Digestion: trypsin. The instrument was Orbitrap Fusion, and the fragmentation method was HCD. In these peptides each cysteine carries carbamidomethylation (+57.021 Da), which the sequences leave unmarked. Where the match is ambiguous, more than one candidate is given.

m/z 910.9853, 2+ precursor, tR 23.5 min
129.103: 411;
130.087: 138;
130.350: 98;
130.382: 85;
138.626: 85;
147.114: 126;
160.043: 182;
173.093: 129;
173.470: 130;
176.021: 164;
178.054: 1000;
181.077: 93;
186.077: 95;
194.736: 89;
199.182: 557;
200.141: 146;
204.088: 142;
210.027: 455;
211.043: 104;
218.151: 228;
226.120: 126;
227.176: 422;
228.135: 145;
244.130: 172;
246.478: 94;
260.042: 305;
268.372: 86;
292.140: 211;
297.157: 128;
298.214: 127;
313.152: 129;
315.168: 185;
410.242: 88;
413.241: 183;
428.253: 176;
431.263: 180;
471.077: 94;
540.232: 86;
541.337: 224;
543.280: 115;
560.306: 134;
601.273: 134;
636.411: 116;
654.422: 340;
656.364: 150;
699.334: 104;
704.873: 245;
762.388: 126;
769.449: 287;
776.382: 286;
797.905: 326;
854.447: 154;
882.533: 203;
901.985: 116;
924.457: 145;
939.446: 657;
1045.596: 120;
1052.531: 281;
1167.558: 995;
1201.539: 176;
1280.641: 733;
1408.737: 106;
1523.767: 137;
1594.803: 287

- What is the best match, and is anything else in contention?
  IIADKIDIYSEENVAK, near certain

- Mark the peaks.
  1167.558 y10; 1280.641 y11; 939.446 y8; 199.182 a2; 227.176 b2; 129.103 y1-18; 654.422 b6; 797.905 y14^2; 769.449 b7; 1594.803 y14; 776.382 y7; 1052.531 y9; 704.873 y12^2; 218.151 y2; 541.337 b5; 882.533 b8; 315.168 int(ADK); 413.241 b4; 431.263 y4; 428.253 int(IADK); 244.130 int(DK); 854.447 y15^2; 200.141 y2-18; 130.087 y1-17; 1523.767 y13; 560.306 y5; 298.214 b3; 762.388 y13^2; 147.114 y1; 1045.596 b9; 636.411 b6-18; 901.985 precursor-18^2; 543.280 y5-17; 1408.737 y12

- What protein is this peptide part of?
  Putative hydroxylamine oxidoreductase hao (hao_2, A0A2C9CG41, Kuenenia stuttgartiensis), residues 355 to 370.

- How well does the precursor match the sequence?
  From the calculated m/z, 910.9856, an error of -0.4 ppm follows.

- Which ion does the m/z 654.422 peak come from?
  m/z: 654.422 | Ion: b6 | Description: the first 6 residues (IIADKI), charge 1+

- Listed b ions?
  b2, b3, b4, b5, b6, b7, b8 and b9.